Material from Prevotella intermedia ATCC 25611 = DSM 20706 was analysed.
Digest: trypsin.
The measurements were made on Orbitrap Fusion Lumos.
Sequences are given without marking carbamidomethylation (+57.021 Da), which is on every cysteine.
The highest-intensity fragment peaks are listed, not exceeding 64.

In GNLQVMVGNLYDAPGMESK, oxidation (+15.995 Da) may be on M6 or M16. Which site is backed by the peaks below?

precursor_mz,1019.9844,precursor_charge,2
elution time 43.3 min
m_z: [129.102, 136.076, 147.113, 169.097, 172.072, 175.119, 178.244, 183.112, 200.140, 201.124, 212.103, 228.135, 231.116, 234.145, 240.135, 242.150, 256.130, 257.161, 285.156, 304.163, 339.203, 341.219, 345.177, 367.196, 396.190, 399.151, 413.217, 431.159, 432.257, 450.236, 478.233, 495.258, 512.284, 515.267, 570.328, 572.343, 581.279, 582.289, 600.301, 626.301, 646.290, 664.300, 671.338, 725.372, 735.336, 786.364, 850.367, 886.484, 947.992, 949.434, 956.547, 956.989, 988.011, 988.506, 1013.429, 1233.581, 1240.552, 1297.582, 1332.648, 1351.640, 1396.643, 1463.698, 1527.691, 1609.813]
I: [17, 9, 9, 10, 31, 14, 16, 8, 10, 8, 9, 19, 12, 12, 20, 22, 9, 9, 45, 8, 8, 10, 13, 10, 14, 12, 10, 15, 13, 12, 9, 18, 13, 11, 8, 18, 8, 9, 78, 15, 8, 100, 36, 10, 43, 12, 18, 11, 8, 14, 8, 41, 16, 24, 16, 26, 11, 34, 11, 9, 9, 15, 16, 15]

The ion evidence from y6 at 664.300, y7 at 735.336 and y12 at 1297.582 matches a modified M16 and not a modification on M6. Site assignment: M16 (GNLQVMVGNLYDAPGM[Oxidation]ESK).

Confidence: very strong, 99%
Interpreted peaks: y1-H2O = 129.102, immonium Y = 136.076, y1 = 147.113, int. AP = 169.097, b2 = 172.072, int. NL-CO = 200.140, int. NL = 228.135, int. VM = 231.116, y2 = 234.145, int. LQ = 242.150, a3 = 257.161, b3 = 285.156, int. LQV = 341.219, y3-H2O = 345.177, b4-NH3 = 396.190, b4 = 413.217, int. PGM[Oxidation]E = 431.159, b5-NH3 = 495.258, b5 = 512.284, y6-CH4SO = 600.301, b6-NH3 = 626.301, y6-H2O = 646.290, y6 = 664.300, y7-CH4SO = 671.338, b7-NH3 = 725.372, y7 = 735.336, y8-CH4SO = 786.364, y8 = 850.367, y9-CH4SO = 949.434, y9 = 1013.429, y12-CH4SO = 1233.581, y11 = 1240.552, y12 = 1297.582, y13-CH4SO = 1332.648, y13 = 1396.643, y14 = 1527.691